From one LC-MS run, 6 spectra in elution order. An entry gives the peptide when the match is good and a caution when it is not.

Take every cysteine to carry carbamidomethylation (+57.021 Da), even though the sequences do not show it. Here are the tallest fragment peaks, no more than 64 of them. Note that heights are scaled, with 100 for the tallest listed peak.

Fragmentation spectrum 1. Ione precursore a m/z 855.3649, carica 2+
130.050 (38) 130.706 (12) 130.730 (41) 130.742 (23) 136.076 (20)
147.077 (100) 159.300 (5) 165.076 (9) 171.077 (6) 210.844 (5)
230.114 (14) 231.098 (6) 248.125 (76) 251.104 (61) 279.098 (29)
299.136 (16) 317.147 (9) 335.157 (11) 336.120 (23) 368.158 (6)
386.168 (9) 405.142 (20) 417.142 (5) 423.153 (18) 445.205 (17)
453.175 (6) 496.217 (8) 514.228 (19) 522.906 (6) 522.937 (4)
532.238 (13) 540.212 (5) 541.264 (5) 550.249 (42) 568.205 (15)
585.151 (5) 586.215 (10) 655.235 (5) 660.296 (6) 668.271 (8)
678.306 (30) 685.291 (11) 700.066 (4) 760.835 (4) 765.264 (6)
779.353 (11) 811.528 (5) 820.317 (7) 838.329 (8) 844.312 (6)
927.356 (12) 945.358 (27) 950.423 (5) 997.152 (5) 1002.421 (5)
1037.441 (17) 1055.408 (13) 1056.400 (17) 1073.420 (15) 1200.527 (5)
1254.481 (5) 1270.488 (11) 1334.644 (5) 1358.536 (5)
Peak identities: no assignments
Best candidate: no confident match

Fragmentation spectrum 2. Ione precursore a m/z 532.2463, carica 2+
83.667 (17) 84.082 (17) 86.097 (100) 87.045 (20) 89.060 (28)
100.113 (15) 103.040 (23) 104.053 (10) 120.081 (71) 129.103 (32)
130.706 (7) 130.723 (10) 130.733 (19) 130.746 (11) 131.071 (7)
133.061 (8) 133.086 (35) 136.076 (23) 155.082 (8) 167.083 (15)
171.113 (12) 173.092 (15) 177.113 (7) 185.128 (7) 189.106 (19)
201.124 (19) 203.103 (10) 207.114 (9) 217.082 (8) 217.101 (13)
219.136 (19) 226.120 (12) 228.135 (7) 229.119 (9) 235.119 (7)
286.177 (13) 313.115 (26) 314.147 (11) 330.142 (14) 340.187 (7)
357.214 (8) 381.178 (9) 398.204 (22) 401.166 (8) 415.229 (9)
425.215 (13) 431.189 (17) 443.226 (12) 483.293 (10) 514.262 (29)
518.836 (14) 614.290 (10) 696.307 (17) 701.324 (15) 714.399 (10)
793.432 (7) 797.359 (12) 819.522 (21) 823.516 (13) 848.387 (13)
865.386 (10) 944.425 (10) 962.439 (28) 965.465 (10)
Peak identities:
865.386 y8
962.439 y9
797.359 b8
944.425 b9
314.147 y6-H2O^2+
171.113 a2
228.135 a3
120.081 imm F
136.076 imm Y
Best candidate: TPGYGSPHFT - low, 60% / SGANLVQCNT - very low, 20%
The evidence is split between these peptides.

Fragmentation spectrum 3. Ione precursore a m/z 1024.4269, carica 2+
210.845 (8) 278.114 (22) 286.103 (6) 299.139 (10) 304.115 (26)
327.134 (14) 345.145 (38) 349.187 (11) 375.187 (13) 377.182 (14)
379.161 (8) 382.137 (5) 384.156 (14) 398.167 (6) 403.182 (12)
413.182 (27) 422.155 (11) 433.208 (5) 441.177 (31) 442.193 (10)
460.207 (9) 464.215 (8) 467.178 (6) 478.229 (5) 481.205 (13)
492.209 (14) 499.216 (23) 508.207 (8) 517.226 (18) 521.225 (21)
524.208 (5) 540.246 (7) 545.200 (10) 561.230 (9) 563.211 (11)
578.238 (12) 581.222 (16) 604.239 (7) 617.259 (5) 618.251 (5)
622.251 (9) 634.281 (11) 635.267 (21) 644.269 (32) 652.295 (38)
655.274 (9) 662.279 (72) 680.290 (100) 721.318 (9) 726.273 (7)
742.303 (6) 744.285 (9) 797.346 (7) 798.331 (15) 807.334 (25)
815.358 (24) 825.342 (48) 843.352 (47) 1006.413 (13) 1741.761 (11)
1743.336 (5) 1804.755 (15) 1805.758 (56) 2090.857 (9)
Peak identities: no assignments
Best candidate: unassigned

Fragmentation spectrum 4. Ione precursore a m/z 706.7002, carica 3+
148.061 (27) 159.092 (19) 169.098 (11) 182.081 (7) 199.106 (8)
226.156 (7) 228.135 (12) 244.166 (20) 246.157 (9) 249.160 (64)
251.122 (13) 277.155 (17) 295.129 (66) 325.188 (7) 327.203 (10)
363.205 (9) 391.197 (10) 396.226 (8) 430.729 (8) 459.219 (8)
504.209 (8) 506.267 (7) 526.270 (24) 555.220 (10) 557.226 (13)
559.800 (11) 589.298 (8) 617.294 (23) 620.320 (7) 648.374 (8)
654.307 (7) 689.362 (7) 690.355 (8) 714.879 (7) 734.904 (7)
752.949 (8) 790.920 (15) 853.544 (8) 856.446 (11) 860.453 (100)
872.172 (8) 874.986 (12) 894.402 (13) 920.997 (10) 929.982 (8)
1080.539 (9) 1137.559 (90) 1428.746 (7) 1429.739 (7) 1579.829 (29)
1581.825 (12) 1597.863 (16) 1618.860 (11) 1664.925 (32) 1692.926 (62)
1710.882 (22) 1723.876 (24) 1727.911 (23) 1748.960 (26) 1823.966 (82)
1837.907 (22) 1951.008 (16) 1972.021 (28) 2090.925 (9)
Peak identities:
148.061 y1
295.129 y2
169.098 b2
396.226 b4
1579.829 b14
1692.926 b15
1823.966 b16
1664.925 a15
325.188 PLN internal
Best candidate: APLNPKANREKMTQIMFE - fairly high, 90%
Matched intensity: 27%
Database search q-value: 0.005
Apparently also in the isolation window: YLGGYPDYGAIPK (2+, m/z 707.36): y2 244.166, b2 277.155, b4 391.197, y6 648.374, y8 860.453, y10 1080.539, y11 1137.559

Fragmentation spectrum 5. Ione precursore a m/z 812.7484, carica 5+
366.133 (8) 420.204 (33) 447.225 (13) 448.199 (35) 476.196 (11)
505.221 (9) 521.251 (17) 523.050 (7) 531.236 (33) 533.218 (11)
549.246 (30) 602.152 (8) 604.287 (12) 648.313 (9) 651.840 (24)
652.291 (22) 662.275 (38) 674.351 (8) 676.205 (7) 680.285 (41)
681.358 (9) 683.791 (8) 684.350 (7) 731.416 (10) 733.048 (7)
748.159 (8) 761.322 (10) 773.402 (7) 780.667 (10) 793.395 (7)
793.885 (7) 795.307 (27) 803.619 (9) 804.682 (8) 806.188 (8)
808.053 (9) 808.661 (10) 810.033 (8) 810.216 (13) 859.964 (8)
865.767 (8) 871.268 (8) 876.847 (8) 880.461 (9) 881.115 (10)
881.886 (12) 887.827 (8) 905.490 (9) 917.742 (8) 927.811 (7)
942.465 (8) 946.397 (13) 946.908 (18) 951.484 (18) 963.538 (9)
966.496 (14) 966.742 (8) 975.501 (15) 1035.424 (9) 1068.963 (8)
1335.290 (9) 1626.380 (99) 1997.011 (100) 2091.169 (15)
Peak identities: no assignments
Best candidate: no peptide assigned

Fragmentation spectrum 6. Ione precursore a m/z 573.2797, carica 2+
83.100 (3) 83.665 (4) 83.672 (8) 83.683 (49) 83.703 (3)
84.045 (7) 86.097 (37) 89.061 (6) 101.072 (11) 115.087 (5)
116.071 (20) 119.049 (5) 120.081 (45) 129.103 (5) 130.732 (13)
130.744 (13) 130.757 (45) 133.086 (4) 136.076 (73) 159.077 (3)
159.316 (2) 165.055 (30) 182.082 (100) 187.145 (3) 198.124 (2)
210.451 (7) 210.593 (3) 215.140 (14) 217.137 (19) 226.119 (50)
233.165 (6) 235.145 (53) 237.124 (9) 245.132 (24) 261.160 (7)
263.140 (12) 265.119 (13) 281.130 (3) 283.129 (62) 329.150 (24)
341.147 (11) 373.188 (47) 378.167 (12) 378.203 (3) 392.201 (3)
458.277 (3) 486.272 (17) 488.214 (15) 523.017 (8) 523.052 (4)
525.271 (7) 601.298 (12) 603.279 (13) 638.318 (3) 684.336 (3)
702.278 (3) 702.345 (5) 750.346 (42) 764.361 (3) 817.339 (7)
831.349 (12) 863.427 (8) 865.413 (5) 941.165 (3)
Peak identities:
182.082 y1
283.129 y2
263.140 b2
378.167 b3
603.279 b5
750.346 b6
863.427 b7
265.119 y2-H2O
378.203 y3-H2O
525.271 y4-H2O
865.413 y7-H2O
245.132 b2-H2O
235.145 a2
187.145 LT-CO internal
198.124 PQ-CO internal
215.140 LT internal
226.119 PQ internal
233.165 FL-CO internal
261.160 FL internal
341.147 DPQ internal
373.188 PQF internal
486.272 PQFL internal
488.214 DPQF internal
84.045 imm Q-NH3
86.097 imm L/I
101.072 imm Q
120.081 imm F
136.076 imm Y
Best candidate: YVDPQFLTY - fairly high, 95%
Matched intensity: 67%
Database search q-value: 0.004

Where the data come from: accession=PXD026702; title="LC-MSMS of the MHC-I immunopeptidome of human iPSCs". Species: Homo sapiens. The study profiles MHC class I-presented peptides of human induced pluripotent stem cells to find pluripotency-associated peptides that could serve as shared tumor-specific antigens. Three iPSC lines were analysed either untreated or after interferon gamma treatment to raise MHC-I levels, each in two technical injections. Sample conditions: strain: Fibro-iPSC; material: cells; treatment: untreated; extract: MHC class I immunoprecipitation (W6/32). The samples were not digested with a protease. Acquisition instrument: Q Exactive HF.